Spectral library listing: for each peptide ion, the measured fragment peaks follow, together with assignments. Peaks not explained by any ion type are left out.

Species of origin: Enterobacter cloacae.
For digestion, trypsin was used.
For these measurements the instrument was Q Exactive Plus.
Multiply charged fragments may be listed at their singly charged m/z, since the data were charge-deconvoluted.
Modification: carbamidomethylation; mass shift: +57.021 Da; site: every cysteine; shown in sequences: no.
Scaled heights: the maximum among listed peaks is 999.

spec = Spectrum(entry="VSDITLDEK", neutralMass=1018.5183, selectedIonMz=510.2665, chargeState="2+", mzs=[72.08, 74.06, 84.05, 84.08, 86.10, 88.04, 102.06, 129.10, 130.09, 147.11, 159.11, 169.10, 187.11, 187.15, 197.13, 201.12, 215.14, 229.12, 258.15, 276.16, 284.13, 302.14, 330.17, 391.18, 417.20, 504.27, 605.32, 718.40, 833.43, 902.44, 920.46], intensities=[999, 76, 54, 154, 653, 22, 48, 276, 76, 88, 233, 28, 147, 28, 39, 68, 28, 24, 97, 141, 53, 74, 82, 108, 36, 96, 237, 145, 238, 35, 333], ion=["V immonium", "T immonium", "E-H2O immonium", "K-NH3 immonium", "L/I immonium", "D immonium", "E immonium", "y1-H2O", "y1-NH3", "y1", "a2", "b2-H2O", "b2", "internal-IT-CO", "internal-IT-H2O", "internal-DI-CO", "internal-IT", "internal-DI", "y2-H2O", "y2", "b3-H2O", "b3", "internal-DIT", "y3", "internal-SDIT", "y4", "y5", "y6", "y7", "y8-H2O", "y8"])
Reliability: 99%